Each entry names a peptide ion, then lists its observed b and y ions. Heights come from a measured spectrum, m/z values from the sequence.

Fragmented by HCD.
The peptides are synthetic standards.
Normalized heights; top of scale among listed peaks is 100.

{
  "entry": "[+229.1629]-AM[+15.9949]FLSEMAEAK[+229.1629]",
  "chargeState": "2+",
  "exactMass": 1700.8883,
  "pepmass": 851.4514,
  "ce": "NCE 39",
  "peaks": [[301.207,83.0,"b(1)"],[376.276,100.0,"y(1)"],[447.313,91.0,"y(2)"],[448.243,22.0,"b(2)"],[576.355,31.0,"y(3)"],[595.311,12.0,"b(3)"],[647.393,36.0,"y(4)"],[708.395,10.0,"b(4)"],[778.433,32.0,"y(5)"],[795.427,5.0,"b(5)"],[907.476,15.0,"y(6)"],[924.470,8.0,"b(6)"],[994.508,31.0,"y(7)"],[1055.510,3.0,"b(7)"],[1107.592,15.0,"y(8)"],[1254.660,9.0,"y(9)"],[1326.627,4.0,"b(10)"]]
}

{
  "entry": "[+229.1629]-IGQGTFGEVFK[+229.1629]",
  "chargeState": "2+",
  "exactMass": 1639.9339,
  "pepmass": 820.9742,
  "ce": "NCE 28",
  "peaks": [[343.254,100.0,"b(1)"],[376.276,65.0,"y(1)"],[400.276,25.0,"b(2)"],[523.344,66.0,"y(2)"],[528.334,49.0,"b(3)"],[585.356,14.0,"b(4)"],[622.413,52.0,"y(3)"],[686.403,29.0,"b(5)"],[751.455,10.0,"y(4)"],[808.477,46.0,"y(5)"],[833.472,35.0,"b(6)"],[890.493,14.0,"b(7)"],[955.545,26.0,"y(6)"],[1019.536,44.0,"b(8)"],[1113.614,35.0,"y(8)"],[1118.604,25.0,"b(9)"],[1265.673,19.0,"b(10)"],[1298.694,62.0,"y(10)"]]
}

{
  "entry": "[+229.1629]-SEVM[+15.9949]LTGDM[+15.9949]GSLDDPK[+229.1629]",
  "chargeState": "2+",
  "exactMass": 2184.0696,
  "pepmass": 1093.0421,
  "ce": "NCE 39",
  "peaks": [[317.202,5.0,"b(1)"],[376.276,8.0,"y(1)"],[446.245,15.0,"b(2)"],[473.328,100.0,"y(2)"],[545.313,11.0,"b(3)"],[588.355,6.0,"y(3)"],[692.349,4.0,"b(4)"],[703.382,1.0,"y(4)"],[805.433,1.0,"b(5)"],[960.520,1.0,"y(7)"],[1078.529,1.0,"b(8)"]]
}

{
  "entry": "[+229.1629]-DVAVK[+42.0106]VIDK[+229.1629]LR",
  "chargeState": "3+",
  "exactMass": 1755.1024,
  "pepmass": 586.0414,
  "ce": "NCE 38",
  "peaks": [[175.119,38.0,"y(1)"],[288.203,5.0,"y(2)"],[323.234,100.0,"y(3) 2+"],[345.197,27.0,"b(1)"],[380.748,5.0,"y(4) 2+"],[392.742,18.0,"b(5) 2+"],[437.290,6.0,"y(5) 2+"],[442.276,4.0,"b(6) 2+"],[444.266,17.0,"b(2)"],[486.824,6.0,"y(6) 2+"],[515.303,31.0,"b(3)"],[571.877,9.0,"y(7) 2+"],[614.371,36.0,"b(4)"],[621.411,7.0,"y(8) 2+"],[645.461,12.0,"y(3)"],[656.929,17.0,"y(9) 2+"],[706.464,22.0,"y(10) 2+"],[734.961,19.0,"b(9) 2+"],[760.488,8.0,"y(4)"],[784.477,33.0,"b(5)"],[791.503,20.0,"b(10) 2+"],[873.572,12.0,"y(5)"],[883.545,16.0,"b(6)"],[972.640,11.0,"y(6)"],[996.629,4.0,"b(7)"],[1111.656,15.0,"b(8)"],[1142.746,7.0,"y(7)"],[1241.814,2.0,"y(8)"],[1312.851,2.0,"y(9)"]]
}

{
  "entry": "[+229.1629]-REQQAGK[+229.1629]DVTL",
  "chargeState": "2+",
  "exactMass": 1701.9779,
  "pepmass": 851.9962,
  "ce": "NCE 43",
  "peaks": [[132.102,1.0,"y(1)"],[233.150,3.0,"y(2)"],[386.271,29.0,"b(1)"],[515.314,13.0,"b(2)"],[628.877,10.0,"b(7) 2+"],[643.372,16.0,"b(3)"],[686.391,100.0,"b(8) 2+"],[735.925,8.0,"b(9) 2+"],[771.431,7.0,"b(4)"],[786.449,4.0,"b(10) 2+"],[804.503,4.0,"y(5)"],[842.468,4.0,"b(5)"],[861.524,6.0,"y(6)"],[899.490,10.0,"b(6)"],[932.561,8.0,"y(7)"],[1060.620,3.0,"y(8)"],[1188.679,2.0,"y(9)"],[1317.721,3.0,"y(10)"]]
}